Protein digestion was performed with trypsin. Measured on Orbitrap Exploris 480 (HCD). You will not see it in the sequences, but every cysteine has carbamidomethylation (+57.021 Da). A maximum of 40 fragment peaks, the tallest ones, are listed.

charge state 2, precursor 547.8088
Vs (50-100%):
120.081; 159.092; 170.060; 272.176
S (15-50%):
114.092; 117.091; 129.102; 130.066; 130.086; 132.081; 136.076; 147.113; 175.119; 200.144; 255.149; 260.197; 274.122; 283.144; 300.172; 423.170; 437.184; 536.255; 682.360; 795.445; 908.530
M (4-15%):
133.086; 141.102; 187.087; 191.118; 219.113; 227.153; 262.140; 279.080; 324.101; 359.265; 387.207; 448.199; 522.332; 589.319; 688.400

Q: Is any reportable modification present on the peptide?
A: Modifications to report: none.

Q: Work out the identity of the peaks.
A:
y1 +K 147.113
y2 +L 260.197
y3 +V 359.265
y4 +Y 522.332
y5 +C 682.360
y6 +I 795.445
y7 +L 908.530
b2 +WL 300.172
y1-H2O 129.102
y1-NH3 130.086
a2 272.176
int. IC 274.122
int. CY 324.101
int. LIC 387.207
int. CYV 423.170
int. ICY 437.184
int. ICYV 536.255
Imm-Y 136.076
Imm-W 159.092

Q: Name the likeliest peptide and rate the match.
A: WLICYVLK
Est. probability: 0.99

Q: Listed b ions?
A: b2.